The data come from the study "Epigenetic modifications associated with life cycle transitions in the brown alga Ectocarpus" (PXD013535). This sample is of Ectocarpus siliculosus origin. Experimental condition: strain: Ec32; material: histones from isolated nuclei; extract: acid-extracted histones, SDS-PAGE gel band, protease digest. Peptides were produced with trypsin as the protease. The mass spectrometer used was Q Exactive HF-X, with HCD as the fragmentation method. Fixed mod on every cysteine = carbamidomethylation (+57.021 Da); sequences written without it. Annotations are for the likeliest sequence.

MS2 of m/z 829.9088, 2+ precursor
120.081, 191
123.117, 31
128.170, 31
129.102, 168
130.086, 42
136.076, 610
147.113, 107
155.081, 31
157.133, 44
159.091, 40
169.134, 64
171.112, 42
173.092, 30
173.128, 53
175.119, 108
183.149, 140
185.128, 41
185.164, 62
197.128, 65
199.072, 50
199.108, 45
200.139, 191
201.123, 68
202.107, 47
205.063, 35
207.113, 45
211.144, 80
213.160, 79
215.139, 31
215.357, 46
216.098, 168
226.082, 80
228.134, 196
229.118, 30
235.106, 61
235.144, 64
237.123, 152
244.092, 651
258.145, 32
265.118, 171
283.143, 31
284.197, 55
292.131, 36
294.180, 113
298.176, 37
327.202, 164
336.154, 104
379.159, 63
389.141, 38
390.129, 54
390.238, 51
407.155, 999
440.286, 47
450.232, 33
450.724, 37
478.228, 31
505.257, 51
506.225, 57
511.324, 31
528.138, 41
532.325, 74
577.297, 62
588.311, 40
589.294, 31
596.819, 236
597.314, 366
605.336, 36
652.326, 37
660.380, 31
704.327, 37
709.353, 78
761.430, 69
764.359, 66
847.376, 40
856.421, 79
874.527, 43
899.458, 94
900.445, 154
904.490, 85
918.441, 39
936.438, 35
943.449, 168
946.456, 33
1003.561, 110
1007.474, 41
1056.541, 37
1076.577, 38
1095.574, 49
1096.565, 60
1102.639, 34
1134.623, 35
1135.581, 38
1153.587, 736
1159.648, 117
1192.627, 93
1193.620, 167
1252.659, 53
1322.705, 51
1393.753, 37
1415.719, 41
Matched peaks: F immonium at 120.081; y1-18 at 129.102; y1-17 at 130.086; Y immonium at 136.076; y1 at 147.113; int. TA-18 at 155.081; int. VP-28 at 169.134; int. TA at 173.092; int. PI-28 at 183.149; int. VP at 197.128; y2-18 at 200.139; y2-17 at 201.123; int. SF-28 at 207.113; int. PI at 211.144; a2 at 216.098; b2-18 at 226.082; int. SF at 235.106; b2 at 244.092; int. SFG at 292.131; int. PIS at 298.176; a3 at 379.159; b3-18 at 389.141; b3-17 at 390.129; y4 at 390.238; b3 at 407.155; a4 at 478.228; y5 at 505.257; b4 at 506.225; y11^2 at 577.297; y6 at 652.326; y7 at 709.353; y14-17^2 at 764.359; y8 at 856.421; y9 at 943.449; b9 at 1007.474; y10 at 1056.541; y11-18 at 1135.581; y11 at 1153.587; y12 at 1252.659; y13 at 1415.719
Peptide call: NEYVPISFGFDTAAK (prob. 0.99)
Modified residues: none
Precursor error: +2.6 ppm
Matched intensity: 57%
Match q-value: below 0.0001
Species: Ectocarpus siliculosus
Precursor neutral mass: 1657.803 Da
Stretches of unproven order: N1-E2, T12-A14
Probably mixed in: NIVIATGSEVTPLPPVPVDNAQQK (3+), giving b2 at 228.134; b3 at 327.202; b4 at 440.286; b5 at 511.324; y5 at 588.311; y8 at 899.458; y10 at 1095.574; y11 at 1192.627